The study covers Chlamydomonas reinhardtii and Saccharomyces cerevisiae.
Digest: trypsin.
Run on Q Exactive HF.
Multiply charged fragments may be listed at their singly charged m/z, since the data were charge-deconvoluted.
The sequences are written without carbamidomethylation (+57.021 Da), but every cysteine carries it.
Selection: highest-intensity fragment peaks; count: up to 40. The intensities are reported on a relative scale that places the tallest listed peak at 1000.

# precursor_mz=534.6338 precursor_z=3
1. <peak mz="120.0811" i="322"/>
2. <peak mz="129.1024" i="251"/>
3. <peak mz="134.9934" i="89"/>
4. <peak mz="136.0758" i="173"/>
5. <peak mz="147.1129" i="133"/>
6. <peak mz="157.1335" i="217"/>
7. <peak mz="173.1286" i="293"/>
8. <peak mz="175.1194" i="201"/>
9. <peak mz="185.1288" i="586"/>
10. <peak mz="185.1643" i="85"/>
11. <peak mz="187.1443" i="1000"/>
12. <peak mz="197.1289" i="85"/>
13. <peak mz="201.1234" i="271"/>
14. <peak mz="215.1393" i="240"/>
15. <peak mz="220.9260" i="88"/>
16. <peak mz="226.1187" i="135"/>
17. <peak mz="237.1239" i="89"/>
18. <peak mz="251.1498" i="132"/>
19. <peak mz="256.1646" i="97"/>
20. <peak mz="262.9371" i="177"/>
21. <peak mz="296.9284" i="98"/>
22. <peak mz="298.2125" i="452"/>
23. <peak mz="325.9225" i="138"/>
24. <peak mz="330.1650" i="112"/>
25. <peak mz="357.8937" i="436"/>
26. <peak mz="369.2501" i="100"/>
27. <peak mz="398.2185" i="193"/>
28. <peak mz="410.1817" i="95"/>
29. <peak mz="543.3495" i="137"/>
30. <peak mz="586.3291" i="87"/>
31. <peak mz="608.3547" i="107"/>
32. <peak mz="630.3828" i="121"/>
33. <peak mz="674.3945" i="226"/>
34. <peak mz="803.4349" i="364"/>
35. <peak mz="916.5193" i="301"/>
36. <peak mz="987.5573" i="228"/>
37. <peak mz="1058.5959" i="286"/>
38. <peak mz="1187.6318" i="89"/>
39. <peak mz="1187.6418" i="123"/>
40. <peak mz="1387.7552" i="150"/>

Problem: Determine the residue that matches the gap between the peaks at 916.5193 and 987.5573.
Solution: The difference is 71.0380, which corresponds to alanine (A), residue mass 71.0371.

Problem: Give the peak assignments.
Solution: 175.12 is y(1) | 187.14 is a(2) | 197.13 is b(2)-H2O | 215.14 is b(2) | 256.16 is int AAL | 330.17 is int SLE | 674.39 is y(6) | 803.43 is y(7) | 916.52 is y(8) | 987.56 is y(9) | 1058.60 is y(10) | 1187.64 is y(11) | 1387.76 is y(13)

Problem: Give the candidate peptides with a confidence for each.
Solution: {"TLSLEAALESNLGKR": "99%"}

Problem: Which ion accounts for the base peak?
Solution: The annotation at m/z 187.1443 is a(2), which stands for the first 2 residues (TL), charge 1+, minus CO.

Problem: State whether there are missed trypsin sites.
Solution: Missed after K14; count 1.

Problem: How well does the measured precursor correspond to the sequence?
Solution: The error is +0.7 ppm relative to the theoretical m/z of 534.6334.